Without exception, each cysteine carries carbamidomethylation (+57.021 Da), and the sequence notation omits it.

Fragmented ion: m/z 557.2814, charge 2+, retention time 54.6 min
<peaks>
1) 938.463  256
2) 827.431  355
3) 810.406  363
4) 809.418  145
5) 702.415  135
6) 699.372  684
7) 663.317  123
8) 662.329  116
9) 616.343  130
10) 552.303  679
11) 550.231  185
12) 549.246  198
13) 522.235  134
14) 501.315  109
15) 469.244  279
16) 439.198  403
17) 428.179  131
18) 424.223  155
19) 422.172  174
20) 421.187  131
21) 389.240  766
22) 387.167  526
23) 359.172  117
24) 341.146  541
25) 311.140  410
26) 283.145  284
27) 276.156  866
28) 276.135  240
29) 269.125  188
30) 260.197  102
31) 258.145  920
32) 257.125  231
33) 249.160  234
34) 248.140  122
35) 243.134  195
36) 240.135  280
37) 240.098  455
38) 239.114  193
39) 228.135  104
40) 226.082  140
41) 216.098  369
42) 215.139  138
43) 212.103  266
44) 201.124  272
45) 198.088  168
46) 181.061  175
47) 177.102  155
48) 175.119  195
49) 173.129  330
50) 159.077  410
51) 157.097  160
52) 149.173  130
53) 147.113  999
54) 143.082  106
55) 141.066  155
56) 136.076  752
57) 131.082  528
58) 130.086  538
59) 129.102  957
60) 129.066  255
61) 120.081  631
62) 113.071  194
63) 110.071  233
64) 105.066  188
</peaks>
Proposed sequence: ASQQFYIEK - 99%
Elemental formula: C51H76N12O16 | Precursor mass error: -1.8 ppm | Explained intensity: 66% | Protein match: DNA repair protein RecN (recN, D5RDZ1) | Residues: 503-511 | Species: Fusobacterium nucleatum | Observed mass: 1112.548 Da | Order not shown by the fragments: A1-S2
Ion assignments:
120.081 → imm. F
129.102 → y1-H2O
130.086 → y1-NH3
131.082 → a2
136.076 → imm. Y
141.066 → b2-H2O
147.113 → y1
159.077 → b2
198.088 → int. SQ-H2O
215.139 → int. IE-CO
216.098 → int. SQ
243.134 → int. IE
248.140 → int. QF-CO
257.125 → int. QQ
258.145 → y2-H2O
269.125 → b3-H2O
276.135 → int. QF
276.156 → y2
283.145 → int. FY-CO
311.140 → int. FY
389.240 → y3
424.223 → int. FYI
439.198 → int. QFY
469.244 → y7-H2O 2+
552.303 → y4
699.372 → y5
809.418 → y6-H2O
810.406 → y6-NH3
827.431 → y6
938.463 → y7-NH3

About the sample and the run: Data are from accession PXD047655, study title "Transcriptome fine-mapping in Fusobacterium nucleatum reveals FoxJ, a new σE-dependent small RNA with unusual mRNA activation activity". The analysed material came from Fusobacterium nucleatum subsp. nucleatum ATCC 23726. Sample details: strain: ATCC 23726; material: cells; genome: NZ_CP028109.1. The digesting enzyme was trypsin. The instrument in this experiment was Orbitrap Fusion; ions were fragmented by HCD.